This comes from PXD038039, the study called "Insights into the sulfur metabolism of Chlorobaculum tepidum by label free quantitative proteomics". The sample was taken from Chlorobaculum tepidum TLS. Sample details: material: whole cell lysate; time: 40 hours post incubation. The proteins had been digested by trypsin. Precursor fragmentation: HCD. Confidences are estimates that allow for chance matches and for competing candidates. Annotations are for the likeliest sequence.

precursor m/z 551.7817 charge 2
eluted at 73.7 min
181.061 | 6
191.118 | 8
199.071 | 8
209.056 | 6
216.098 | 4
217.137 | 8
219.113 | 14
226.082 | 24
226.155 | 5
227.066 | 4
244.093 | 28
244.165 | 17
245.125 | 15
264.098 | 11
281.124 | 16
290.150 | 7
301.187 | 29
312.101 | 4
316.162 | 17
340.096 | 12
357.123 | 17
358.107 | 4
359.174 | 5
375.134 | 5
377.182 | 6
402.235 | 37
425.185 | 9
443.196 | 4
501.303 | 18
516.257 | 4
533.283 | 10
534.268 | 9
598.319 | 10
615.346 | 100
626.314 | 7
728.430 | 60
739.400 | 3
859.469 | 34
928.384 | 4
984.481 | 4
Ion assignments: 216.098: a2, 226.082: b2-H2O, 226.155: y2-H2O, 227.066: b2-NH3, 244.093: b2, 244.165: y2, 301.187: y3, 357.123: b3-H2O, 358.107: b3-NH3, 359.174: int NMI, 375.134: b3, 402.235: y4, 501.303: y5, 598.319: y6-NH3, 615.346: y6, 728.430: y7, 859.469: y8
Plausible peptides: {"ENMINVTGPK": 0.99}
Mods: none | Formula: C46H79N13O16S | Calculated mass: 1101.5488 Da | Error: +0.0 ppm | Intensity explained: 67% | Bond coverage: 7 of 9 | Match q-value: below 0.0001 | Protein match: Large ribosomal subunit protein uL6 (rplF, Q8KAI6) | Organism: Chlorobaculum tepidum | Residues whose order the peaks leave open: E1-N2, P9-K10